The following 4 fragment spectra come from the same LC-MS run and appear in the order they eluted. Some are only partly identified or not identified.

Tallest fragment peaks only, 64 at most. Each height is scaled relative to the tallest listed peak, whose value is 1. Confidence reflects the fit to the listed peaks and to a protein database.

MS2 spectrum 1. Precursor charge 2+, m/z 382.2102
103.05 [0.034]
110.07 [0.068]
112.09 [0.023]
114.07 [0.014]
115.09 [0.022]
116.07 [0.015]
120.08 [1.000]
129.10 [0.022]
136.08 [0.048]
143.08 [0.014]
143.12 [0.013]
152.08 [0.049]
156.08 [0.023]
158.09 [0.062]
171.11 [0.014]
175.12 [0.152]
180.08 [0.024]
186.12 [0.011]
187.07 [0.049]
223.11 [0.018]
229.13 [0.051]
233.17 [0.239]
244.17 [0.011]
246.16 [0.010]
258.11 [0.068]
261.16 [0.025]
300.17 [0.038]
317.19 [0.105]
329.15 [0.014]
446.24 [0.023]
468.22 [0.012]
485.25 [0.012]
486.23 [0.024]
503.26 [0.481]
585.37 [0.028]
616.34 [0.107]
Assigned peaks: y1 175.12, y2 246.16, y3 317.19, y4 446.24, y5 503.26, y6 616.34, b2 261.16, y1-NH3 158.09, y2-NH3 229.13, y5-H2O 485.25, y5-NH3 486.23, b3-H2O 300.17, a2 233.17, internal AA-CO 115.09, internal AA 143.08, internal LG-CO 143.12, internal LG 171.11, internal GE 187.07, internal GEA 258.11, internal GEAA 329.15, Imm-R-NH3 112.09, Imm-F 120.08
Suggested sequence: FLGEAAR 0.99
Backbone bonds with an ion: 6 of 6; Precursor neutral mass: 762.406 Da

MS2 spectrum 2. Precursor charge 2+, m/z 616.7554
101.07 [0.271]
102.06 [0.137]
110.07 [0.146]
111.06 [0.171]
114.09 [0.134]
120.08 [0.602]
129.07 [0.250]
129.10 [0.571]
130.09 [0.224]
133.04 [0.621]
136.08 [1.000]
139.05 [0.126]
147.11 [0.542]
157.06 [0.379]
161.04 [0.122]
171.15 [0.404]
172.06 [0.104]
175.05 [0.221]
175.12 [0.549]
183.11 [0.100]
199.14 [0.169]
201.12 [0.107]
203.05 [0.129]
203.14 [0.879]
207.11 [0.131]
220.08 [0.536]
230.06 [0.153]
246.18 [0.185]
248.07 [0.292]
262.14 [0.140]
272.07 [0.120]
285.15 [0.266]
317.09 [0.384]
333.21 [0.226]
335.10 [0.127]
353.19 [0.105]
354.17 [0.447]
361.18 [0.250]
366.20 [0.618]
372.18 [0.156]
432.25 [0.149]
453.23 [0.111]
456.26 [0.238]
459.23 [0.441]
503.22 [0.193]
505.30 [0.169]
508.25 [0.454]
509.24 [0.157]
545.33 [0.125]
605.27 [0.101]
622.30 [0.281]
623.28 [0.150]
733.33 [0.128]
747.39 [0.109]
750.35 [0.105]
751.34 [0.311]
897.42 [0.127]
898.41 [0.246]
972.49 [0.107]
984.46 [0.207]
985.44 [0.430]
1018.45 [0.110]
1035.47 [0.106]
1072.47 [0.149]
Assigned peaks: y1 175.12, y3 361.18, y4 508.25, y5 622.30, y6 751.34, y7 898.41, y8 985.44, y9 1072.47, b2 248.07, b3 335.10, y5-NH3 605.27, y6-H2O 733.33, b2-H2O 230.06, b3-H2O 317.09, a1 133.04, a2 220.08, Imm-E 102.06, Imm-F 120.08
Suggested sequence: C[+57.0215]SSFQ[+0.9840]NFGER 0.55 / C[+57.0215]SSFQN[+0.9840]FGER 0.40
The fragments leave the site open.
Source protein: Albumin (ALB, P35747); Location: 223-232; Taxon: Equus caballus; Precursor neutral mass: 1231.496 Da

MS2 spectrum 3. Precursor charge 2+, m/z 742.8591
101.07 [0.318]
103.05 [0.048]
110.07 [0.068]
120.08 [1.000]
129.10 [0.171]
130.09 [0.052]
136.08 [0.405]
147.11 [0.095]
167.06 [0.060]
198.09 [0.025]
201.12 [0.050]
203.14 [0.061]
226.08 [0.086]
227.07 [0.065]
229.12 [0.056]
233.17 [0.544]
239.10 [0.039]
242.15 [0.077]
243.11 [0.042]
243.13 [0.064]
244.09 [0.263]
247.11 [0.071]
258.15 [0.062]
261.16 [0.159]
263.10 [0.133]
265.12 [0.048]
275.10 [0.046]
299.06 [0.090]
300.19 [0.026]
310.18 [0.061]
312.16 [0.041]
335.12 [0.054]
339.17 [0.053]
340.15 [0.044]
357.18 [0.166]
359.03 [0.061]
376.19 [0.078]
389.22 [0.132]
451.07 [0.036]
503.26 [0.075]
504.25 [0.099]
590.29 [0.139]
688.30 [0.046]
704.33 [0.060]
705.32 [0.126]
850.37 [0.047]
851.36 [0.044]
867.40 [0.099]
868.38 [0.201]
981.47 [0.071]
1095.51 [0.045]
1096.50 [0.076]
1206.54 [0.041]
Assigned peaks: y1 147.11, y4 503.26, y5 590.29, y6 705.32, y7 868.38, y8 981.47, b2 261.16, b3 389.22, b4 504.25, b9 1096.50, y1-H2O 129.10, y1-NH3 130.09, y2-NH3 258.15, y6-NH3 688.30, y7-H2O 850.37, y7-NH3 851.36, y10-H2O 1206.54, a2 233.17, internal DI-CO 201.12, internal DI 229.12, internal LQ 242.15, internal NQ 243.11, internal QD 244.09, internal LQD 357.18, Imm-Q 101.07, Imm-F 120.08, Imm-Y 136.08
Suggested sequence: FLQDIYN[+0.9840]SNNQK 0.95
Backbone bonds with an ion: 9 of 11; Source protein: Fibrinogen gamma chain (FGG, F6W2Y1); Location: 135-146; Taxon: Equus caballus; Precursor neutral mass: 1483.704 Da

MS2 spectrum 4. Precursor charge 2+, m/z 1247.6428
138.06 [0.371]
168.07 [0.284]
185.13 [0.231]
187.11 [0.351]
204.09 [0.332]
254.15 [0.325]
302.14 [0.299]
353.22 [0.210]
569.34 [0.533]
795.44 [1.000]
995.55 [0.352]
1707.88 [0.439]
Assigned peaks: y5 569.34, y7 795.44, y9 995.55, y16 1707.88, b2 185.13, b3-H2O 254.15, b4-H2O 353.22, internal SV 187.11, internal SVD 302.14
Suggested sequence: AISVDVSDPDNSLSVSIPEPSPLR 0.60
Precursor neutral mass: 2493.271 Da

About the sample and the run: Derived from Equus caballus. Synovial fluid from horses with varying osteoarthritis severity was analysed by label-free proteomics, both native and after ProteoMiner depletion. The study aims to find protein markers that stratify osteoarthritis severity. Digestion: trypsin. Instrument for these spectra: Q Exactive.